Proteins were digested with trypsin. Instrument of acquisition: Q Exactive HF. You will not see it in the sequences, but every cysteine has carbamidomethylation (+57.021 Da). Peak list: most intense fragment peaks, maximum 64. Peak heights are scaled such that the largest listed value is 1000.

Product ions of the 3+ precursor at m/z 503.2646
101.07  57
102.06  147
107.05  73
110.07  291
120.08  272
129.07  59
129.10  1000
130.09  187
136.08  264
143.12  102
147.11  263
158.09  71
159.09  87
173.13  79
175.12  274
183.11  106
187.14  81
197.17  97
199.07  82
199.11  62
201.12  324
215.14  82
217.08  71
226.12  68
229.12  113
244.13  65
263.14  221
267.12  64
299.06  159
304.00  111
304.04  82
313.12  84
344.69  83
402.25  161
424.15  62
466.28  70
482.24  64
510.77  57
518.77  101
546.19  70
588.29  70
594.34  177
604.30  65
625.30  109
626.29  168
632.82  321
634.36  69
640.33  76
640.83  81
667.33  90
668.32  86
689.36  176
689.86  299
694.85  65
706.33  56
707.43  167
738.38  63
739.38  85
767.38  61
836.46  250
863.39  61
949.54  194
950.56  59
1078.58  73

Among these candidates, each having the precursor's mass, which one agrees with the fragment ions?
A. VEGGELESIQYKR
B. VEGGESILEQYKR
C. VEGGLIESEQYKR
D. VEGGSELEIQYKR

Result: D, VEGGSELEIQYKR.

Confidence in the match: very high, 99%
Identified fragments: y1 = 175.12; y3 = 466.28; y4 = 594.34; y5 = 707.43; y6 = 836.46; y7 = 949.54; y8 = 1078.58; y11²⁺ = 640.33; b2 = 229.12; b12²⁺ = 667.33; y1-NH3 = 158.09; a2 = 201.12; immonium Q = 101.07; immonium E = 102.06; immonium Y = 136.08; y11²⁺ M+1 = 640.83